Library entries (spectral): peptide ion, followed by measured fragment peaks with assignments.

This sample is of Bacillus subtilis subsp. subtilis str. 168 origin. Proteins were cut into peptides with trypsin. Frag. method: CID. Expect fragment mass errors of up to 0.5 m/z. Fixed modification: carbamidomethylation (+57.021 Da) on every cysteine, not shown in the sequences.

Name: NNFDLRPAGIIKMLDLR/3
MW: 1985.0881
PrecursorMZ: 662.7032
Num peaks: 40
288.17 249 y2
289.18 24
488.23 37
503.33 35
547.27 21
549.13 95
550.03 40
605.41 25
618.74 32
624.80 32
644.37 37
645.28 31
646.18 22
647.45 88 y5
650.57 110
651.62 23
653.07 39
712.81 30
727.18 26
735.73 42
748.53 69 y13^2+
749.14 31
760.45 24 b6
775.51 45 y6
792.85 24
806.15 89 y14^2+
815.42 32
829.69 39
841.70 144
850.18 999 b15^2+
851.11 27
870.89 31
880.14 603
881.04 45
939.64 23
942.06 26
1098.60 31 b10
1208.83 27
1211.79 62 b11
1212.79 22 b11 isotope
How sure: 99%

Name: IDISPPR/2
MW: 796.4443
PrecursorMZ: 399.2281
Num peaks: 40
183.15 101
201.17 155 a2
211.06 99 b2-H2O
229.07 461 b2
284.18 45
285.18 248 y5^2+
286.19 65
314.19 59 a3
324.22 113 b3-H2O
342.16 329 b3
351.52 60
353.24 45
355.30 50
367.12 106
369.20 520 y3
370.22 86 y3 isotope
371.30 83
377.97 63
380.39 76
381.32 169
382.20 67
384.00 60
385.48 50
387.25 77
389.53 274
390.36 479 parent-H2O^2+
411.24 107 b4-H2O
429.22 180 b4
456.27 760 y4
457.31 125 y4 isotope
486.66 51
488.66 57
491.63 63
492.48 47
548.33 49
563.41 101
567.42 44
569.37 999 y5
570.43 120 y5 isotope
684.39 141 y6
How sure: 98%